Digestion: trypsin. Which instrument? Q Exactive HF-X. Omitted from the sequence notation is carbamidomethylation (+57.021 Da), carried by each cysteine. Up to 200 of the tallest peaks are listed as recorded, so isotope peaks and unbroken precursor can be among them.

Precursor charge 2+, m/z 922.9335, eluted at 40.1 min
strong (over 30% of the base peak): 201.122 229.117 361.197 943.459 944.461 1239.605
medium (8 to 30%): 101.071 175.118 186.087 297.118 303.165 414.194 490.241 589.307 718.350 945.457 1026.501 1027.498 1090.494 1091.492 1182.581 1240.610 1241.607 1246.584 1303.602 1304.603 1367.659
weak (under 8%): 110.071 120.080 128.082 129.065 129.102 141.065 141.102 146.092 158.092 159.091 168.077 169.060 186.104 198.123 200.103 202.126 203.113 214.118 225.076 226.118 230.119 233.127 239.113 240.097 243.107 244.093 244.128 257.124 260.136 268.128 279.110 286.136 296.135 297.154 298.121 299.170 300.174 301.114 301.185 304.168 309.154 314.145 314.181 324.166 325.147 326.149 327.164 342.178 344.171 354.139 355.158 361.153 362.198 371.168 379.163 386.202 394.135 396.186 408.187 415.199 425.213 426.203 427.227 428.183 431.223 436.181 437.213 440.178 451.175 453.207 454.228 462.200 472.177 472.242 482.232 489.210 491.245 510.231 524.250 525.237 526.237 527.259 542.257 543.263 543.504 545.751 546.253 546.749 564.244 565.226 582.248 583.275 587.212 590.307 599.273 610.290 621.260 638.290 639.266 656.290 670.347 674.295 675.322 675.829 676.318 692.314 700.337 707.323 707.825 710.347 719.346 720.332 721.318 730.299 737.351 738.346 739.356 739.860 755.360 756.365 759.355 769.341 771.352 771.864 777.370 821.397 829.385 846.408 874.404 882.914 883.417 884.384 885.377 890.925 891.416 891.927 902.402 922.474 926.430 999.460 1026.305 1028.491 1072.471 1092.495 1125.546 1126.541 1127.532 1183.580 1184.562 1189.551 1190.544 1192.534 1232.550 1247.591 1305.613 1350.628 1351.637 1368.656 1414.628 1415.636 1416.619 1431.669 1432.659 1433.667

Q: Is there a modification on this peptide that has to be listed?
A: Yes, the peptide has oxidation on M9.

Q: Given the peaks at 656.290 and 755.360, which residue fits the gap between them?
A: The spacing of 99.070 matches valine (V), whose residue mass is 99.068.

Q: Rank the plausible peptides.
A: DLGQQGGVM[+15.9949]PQEVEWR, 99%

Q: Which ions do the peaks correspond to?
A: 175.118 (y1), 361.197 (y2), 490.241 (y3), 589.307 (y4), 718.350 (y5), 846.408 (y6), 943.459 (y7), 1090.494 (y8), 545.751 (y8^2+), 1189.551 (y9), 1246.584 (y10), 1303.602 (y11), 1431.669 (y12), 229.117 (b2), 286.136 (b3), 414.194 (b4), 542.257 (b5), 599.273 (b6), 656.290 (b7), 755.360 (b8), 902.402 (b9), 999.460 (b10), 158.092 (y1-17), 344.171 (y2-17), 700.337 (y5-18), 829.385 (y6-17), 926.430 (y7-17), 1026.501 (y8-64), 1072.471 (y8-18), 1182.581 (y10-64), 1239.605 (y11-64), 1367.659 (y12-64), 1414.628 (y12-17), 707.323 (y12-18^2+), 771.352 (y13-18^2+), 268.128 (b3-18), 396.186 (b4-18), 524.250 (b5-18), 582.248 (b6-17), 638.290 (b7-18), 639.266 (b7-17), 737.351 (b8-18), 884.384 (b9-18), 885.377 (b9-17), 201.122 (a2), 386.202 (a4), 874.404 (a9), 890.925 (p-64^2+), 186.087 (int(GQ)), 198.123 (int(PQ-28)), 214.118 (int(GGV)), 226.118 (int(PQ)), 243.107 (int(QGG)), 257.124 (int(QQ)), 299.170 (int(LGQ)), 314.145 (int(GQQ)), 342.178 (int(QGGV)), 355.158 (int(PQE)), 361.153 (int(GGVM[+15.9949])), 371.168 (int(GQQG)), 415.199 (int(VEW)), 427.227 (int(LGQQ)), 454.228 (int(PQEV)), 101.071 (imm Q), 159.091 (imm W), 202.126 (a2 M+1), 230.119 (b2 M+1), 300.174 (int(LGQ) M+1), 362.198 (y2 M+1), 491.245 (y3 M+1), 543.263 (b5 M+1), 546.253 (y8^2+ M+1), 590.307 (y4 M+1), 707.825 (y12-18^2+ M+1), 756.365 (b8 M+1), 944.461 (y7 M+1), 945.457 (y7 M+2), 1027.498 (y8-64 M+1), 1091.492 (y8 M+1), 1092.495 (y8 M+2), 1183.580 (y10-64 M+1), 1190.544 (y9 M+1), 1240.610 (y11-64 M+1), 1241.607 (y11-64 M+2), 1247.591 (y10 M+1), 1304.603 (y11 M+1), 1305.613 (y11 M+2), 1368.656 (y12-64 M+1), 1415.636 (y12-17 M+1)

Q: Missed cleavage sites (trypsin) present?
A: Count: 0.

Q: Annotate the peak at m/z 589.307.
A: Peak m/z 589.307 -> y4: the last 4 residues (VEWR), charge 1+.